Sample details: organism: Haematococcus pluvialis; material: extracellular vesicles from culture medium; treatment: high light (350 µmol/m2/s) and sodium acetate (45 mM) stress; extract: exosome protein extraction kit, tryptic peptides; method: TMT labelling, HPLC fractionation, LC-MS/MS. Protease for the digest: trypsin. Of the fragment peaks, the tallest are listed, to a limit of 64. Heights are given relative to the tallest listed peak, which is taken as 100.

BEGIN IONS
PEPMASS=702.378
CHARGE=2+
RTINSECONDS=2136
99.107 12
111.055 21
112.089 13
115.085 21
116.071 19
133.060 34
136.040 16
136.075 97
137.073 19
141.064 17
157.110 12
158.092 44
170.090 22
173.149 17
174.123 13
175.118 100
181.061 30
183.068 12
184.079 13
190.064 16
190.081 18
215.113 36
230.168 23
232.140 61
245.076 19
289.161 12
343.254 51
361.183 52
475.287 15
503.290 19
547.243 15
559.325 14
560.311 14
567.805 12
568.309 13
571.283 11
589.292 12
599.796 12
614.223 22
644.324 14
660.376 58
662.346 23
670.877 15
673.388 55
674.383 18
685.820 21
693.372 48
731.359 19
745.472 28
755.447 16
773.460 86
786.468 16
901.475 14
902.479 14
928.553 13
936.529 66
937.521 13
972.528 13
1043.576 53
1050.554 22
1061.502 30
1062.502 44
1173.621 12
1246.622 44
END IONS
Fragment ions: y1 (175.118), y2 (232.140), y3 (361.183), y5 (547.243), y7 (731.359), y9 (901.475), y10 (1061.502), b1 (343.254), b2 (503.290), b3 (560.311), b4 (673.388), b5 (786.468), b7 (928.553), b8 (1043.576), y1-17 (158.092), y2-17 (215.113), a2 (475.287), prec-18^2 (693.372), tag ion (230.168), y9 13C (902.479)
Hits:
- [+229.1629]-IC[+57.0215]GIIAADEGR [leaning, 80%]
- [+229.1629]-IC[+57.0215]GLIAADEGR [doubtful, 15%]
The sequence fits with Ile and with Leu.
Neutral mass: 1402.741 Da